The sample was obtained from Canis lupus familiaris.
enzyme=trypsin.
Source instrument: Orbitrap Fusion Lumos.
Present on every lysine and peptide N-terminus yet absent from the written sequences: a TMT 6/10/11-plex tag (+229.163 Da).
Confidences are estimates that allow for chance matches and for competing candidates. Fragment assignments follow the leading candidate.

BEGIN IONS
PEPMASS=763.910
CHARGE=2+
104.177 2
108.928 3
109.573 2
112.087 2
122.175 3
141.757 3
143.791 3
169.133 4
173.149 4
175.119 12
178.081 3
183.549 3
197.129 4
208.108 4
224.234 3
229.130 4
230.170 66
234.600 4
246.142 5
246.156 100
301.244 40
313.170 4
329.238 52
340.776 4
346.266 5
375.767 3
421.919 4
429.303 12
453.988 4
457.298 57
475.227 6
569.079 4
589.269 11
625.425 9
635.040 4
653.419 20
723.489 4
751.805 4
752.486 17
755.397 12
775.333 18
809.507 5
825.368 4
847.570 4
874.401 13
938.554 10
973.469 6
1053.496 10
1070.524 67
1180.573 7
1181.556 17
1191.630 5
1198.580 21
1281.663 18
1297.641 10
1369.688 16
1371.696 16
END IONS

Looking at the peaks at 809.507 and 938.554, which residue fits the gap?
The two peaks differ by 129.047; this matches glutamate (E), residue mass 129.043.

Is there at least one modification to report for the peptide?
No, there is none to report.

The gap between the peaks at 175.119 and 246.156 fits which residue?
Spacing 71.037 -> alanine (A), residue mass 71.037.

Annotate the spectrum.
175.119	y(1) +R
246.156	y(2) +A
475.227	y(5) +GGD
589.269	y(6) +N
775.333	y(8) +GE
874.401	y(9) +V
973.469	y(10) +V
1070.524	y(11) +P
1198.580	y(12) +Q
329.238	b(1) +V
457.298	b(2) +Q
653.419	b(4) +PV
752.486	b(5) +V
809.507	b(6) +G
938.554	b(7) +E
1281.663	b(11)
229.130	y(2)-NH3
1053.496	y(11)-NH3
1180.573	y(12)-H2O
1181.556	y(12)-NH3
301.244	a(1)
429.303	a(2)
625.425	a(4)
755.397	p-NH3^2
169.133	int PV-CO
197.129	int PV
112.087	immonium R-NH3
230.170	tag ion

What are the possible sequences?
VQPVVGENGGDAR (prob. 99%)

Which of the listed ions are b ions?
b1, b2, b4, b5, b6, b7 and b11.